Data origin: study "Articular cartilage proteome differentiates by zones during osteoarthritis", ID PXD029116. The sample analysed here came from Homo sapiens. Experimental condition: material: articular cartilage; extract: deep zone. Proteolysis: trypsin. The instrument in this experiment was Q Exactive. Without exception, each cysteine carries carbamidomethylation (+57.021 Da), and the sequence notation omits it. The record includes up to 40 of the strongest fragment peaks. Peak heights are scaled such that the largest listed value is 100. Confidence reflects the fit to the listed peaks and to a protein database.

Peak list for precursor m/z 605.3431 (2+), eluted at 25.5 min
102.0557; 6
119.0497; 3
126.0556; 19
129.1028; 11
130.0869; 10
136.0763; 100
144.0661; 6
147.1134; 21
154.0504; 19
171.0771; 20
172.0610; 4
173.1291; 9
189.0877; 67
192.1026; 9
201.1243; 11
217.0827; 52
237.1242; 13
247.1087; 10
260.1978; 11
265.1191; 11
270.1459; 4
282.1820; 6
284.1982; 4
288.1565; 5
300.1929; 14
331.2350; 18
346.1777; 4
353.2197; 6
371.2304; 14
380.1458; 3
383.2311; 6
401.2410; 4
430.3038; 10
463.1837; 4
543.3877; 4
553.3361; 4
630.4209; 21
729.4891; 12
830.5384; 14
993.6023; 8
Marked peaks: y1 (147.1134), y2 (260.1978), y3 (331.2350), y4 (430.3038), y5 (543.3877), y6 (630.4209), y7 (729.4891), y8 (830.5384), y9 (993.6023), b2 (217.0827), b3 (380.1458), y1-H2O (129.1028), y1-NH3 (130.0869), b4-H2O (463.1837), a2 (189.0877), internal TV-CO (173.1291), internal TV (201.1243), internal YT-CO (237.1242), internal YT-H2O (247.1087), internal YT (265.1191), internal TVS-H2O (270.1459), internal VSL-H2O (282.1820), internal LVA (284.1982), internal TVS (288.1565), internal VSL (300.1929), internal SLVA (371.2304), internal TVSL (401.2410), immonium E (102.0557), immonium Y (136.0763)
Ranked matches: {"SEYTVSLVAIK": "near certain"}
Modified residues: none | Theoretical neutral mass: 1208.6653 Da | Precursor mass error: +5.3 ppm | Share of listed intensity explained: 83% | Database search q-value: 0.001 | Source protein: Fibronectin (FN1, P02751) | Protein positions: 1060-1070 | Species: Homo sapiens | Termini: one end was not made by the enzyme | Residues the ladder does not order: S1-E2